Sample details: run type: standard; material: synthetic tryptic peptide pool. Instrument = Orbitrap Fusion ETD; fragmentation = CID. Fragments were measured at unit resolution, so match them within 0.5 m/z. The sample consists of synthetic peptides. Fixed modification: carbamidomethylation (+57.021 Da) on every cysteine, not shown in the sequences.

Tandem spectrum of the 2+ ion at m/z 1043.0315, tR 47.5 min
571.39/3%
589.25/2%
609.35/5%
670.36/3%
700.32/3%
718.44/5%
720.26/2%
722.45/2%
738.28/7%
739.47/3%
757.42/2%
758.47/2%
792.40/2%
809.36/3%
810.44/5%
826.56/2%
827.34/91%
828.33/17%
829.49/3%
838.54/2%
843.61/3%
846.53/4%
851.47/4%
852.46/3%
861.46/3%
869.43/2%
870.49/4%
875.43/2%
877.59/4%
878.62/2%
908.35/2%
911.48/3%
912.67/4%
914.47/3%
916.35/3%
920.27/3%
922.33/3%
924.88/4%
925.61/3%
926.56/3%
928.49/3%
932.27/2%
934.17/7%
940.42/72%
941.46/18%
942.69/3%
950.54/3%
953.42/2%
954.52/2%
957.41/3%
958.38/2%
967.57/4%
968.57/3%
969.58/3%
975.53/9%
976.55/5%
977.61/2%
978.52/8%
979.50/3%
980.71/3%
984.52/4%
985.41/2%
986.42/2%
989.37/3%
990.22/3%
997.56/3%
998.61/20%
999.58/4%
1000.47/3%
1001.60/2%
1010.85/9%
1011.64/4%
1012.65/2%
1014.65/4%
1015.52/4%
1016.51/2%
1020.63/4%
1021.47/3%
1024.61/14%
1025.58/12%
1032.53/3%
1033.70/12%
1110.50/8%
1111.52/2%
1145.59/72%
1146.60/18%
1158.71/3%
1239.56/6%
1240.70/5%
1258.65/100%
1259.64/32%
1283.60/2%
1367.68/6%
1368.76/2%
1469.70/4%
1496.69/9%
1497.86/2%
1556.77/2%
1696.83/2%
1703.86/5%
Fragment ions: 1258.65 is b11, 827.34 is y7, 940.42 is y8, 1145.59 is b10, 1259.64 is b11 iso1, 998.61 is b17++, 1146.60 is b10 iso1, 941.46 is y8 iso1, 828.33 is y7 iso1, 975.53 is b8, 1496.69 is y13, 1110.50 is y10, 1239.56 is y11, 1367.68 is y12, 718.44 is b6, 976.55 is b8 iso1, 1703.86 is b15, 1469.70 is b13, 1015.52 is b9-NH3, 846.53 is b7, 957.41 is b8-H2O, 571.39 is b5-H2O, 700.32 is b6-H2O, 1032.53 is b9, 809.36 is y7-H2O, 589.25 is b5, 1556.77 is b14, 1696.83 is y15, 1111.52 is y10 iso1, 1497.86 is y13 iso1, 1368.76 is y12 iso1, 1016.51 is b9-NH3 iso1
Hits: {"LFQSIEKEGILPNSFYEA": 0.99}
PTMs: none | Precursor error: +0.9 ppm | Matched intensity: 68% | Cleavages seen: 12 of 17 | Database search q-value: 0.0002 | Stretches of unproven order: L1-Q3, S4-I5, P12-N13, Y16-E17